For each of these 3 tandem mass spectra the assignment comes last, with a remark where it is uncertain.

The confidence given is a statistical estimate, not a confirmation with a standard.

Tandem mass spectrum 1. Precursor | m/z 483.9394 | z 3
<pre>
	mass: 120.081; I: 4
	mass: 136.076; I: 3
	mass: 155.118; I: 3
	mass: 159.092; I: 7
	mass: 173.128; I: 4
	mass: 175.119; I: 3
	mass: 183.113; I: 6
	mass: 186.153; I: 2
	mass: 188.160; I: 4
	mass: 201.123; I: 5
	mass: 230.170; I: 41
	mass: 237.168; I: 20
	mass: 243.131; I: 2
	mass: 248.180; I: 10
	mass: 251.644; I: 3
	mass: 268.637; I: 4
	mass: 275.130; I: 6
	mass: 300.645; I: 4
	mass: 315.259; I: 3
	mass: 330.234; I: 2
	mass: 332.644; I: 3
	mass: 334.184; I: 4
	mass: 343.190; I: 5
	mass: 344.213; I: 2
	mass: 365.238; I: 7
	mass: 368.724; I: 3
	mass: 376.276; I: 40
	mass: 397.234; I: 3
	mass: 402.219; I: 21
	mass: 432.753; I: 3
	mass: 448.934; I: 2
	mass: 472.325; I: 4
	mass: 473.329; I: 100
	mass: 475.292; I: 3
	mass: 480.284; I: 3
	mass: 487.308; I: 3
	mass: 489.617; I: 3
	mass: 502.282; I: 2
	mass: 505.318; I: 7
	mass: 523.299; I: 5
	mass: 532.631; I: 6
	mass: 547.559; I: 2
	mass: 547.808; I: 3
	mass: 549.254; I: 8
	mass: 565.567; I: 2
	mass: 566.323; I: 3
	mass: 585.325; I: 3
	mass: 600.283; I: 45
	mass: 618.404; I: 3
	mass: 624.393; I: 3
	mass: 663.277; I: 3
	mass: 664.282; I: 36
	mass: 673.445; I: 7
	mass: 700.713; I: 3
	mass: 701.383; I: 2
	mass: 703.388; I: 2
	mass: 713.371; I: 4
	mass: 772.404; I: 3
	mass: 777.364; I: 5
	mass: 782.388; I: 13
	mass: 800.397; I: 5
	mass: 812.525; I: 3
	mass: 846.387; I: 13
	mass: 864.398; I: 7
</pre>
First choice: [+229.1629]-GDM[+15.9949]DISLPK[+229.1629]
Est. probability: 99%
Fragment ions: int. IS-CO (173.128); int. IS-H2O (183.113); int. IS (201.123); tag ion (230.170); y2++ (237.168); y1 (376.276); b2 (402.219); y2 (473.329); b3 (549.254); b4-CH4SO (600.283); b4 (664.282); y4 (673.445); b5-CH4SO (713.371); b5 (777.364); b6-CH4SO (800.397); b6-H2O (846.387); b6 (864.398)

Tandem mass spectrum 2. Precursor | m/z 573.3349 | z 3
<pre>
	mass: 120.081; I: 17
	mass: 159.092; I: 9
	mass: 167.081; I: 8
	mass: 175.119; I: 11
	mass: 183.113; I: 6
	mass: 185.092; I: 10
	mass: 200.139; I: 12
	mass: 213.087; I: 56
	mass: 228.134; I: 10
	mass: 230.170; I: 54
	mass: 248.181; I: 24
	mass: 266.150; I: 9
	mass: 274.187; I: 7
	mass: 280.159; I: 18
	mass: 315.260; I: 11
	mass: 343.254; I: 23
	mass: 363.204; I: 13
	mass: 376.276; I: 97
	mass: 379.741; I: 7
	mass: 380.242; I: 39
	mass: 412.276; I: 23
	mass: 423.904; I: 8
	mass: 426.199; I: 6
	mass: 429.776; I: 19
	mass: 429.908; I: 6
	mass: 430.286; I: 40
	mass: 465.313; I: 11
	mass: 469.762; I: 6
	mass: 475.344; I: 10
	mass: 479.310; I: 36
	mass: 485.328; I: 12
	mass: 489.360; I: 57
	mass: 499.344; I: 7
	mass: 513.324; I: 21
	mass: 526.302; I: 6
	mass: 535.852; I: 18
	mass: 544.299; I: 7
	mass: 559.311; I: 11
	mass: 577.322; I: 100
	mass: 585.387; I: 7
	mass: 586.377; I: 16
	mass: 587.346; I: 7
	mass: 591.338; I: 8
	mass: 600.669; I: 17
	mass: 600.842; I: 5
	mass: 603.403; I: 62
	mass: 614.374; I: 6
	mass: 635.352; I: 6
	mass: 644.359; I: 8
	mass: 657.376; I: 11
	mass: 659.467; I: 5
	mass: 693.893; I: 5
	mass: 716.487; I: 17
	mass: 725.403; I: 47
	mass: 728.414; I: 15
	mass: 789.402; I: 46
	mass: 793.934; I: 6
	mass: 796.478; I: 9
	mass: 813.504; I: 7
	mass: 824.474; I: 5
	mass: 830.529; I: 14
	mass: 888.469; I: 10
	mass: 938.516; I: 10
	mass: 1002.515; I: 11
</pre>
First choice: [+229.1629]-ISM[+15.9949]PDVNLNLK[+229.1629]
Est. probability: 99%
Fragment ions: int. PD-CO (185.092); int. NL-CO (200.139); int. PD (213.087); int. NL (228.134); tag ion (230.170); a1 (315.260); b1 (343.254); y1 (376.276); b2-H2O (412.276); int. PDVN (426.199); b2 (430.286); y2 (489.360); b3-CH4SO (513.324); b3-H2O (559.311); b3 (577.322); y3-NH3 (586.377); y3 (603.403); y4 (716.487); b5-CH4SO (725.403); b5 (789.402); y5-NH3 (813.504); b6-CH4SO (824.474); y5 (830.529); b6 (888.469); b7-CH4SO (938.516); b7 (1002.515)

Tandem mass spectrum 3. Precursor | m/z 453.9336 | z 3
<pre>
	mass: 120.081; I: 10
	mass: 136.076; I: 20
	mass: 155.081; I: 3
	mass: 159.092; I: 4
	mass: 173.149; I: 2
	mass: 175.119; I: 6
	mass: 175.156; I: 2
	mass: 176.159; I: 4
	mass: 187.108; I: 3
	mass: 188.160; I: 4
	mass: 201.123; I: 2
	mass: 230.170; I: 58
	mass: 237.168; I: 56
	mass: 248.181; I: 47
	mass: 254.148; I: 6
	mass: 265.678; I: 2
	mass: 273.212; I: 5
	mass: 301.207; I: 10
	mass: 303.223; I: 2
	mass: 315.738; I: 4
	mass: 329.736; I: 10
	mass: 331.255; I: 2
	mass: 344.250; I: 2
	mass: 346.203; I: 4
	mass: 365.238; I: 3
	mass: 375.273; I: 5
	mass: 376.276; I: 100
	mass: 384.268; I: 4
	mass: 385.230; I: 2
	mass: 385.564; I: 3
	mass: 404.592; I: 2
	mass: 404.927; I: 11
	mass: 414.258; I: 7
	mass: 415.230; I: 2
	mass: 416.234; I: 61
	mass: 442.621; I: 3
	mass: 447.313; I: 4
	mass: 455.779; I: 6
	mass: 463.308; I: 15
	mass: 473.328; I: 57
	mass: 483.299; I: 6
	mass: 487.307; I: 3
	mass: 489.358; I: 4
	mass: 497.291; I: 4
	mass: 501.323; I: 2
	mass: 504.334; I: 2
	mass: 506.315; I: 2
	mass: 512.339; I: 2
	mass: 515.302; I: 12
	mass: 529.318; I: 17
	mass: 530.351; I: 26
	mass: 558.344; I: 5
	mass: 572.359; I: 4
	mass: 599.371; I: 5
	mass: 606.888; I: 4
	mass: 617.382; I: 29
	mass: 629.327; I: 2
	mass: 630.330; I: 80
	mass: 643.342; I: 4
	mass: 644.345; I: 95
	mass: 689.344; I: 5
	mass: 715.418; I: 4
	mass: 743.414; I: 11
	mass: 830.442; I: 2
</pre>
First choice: [+229.1629]-ADVDISGPK[+229.1629]
Est. probability: 40%
Next best: none of these, 60%
Fragment ions: int. GP (155.081); int. IS (201.123); tag ion (230.170); y2++ (237.168); y3++ (265.678); a1 (273.212); b1 (301.207); y1 (376.276); b2 (416.234); y2 (473.328); a3 (487.307); b3-H2O (497.291); y3-H2O (512.339); b3 (515.302); y3 (530.351); y4-H2O (599.371); y4 (617.382); b4 (630.330); a5 (715.418); b5 (743.414); b6 (830.442)

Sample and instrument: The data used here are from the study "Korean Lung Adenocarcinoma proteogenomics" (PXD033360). The sample was prepared from Homo sapiens. Digestion enzyme: trypsin. Measured on Q Exactive (HCD).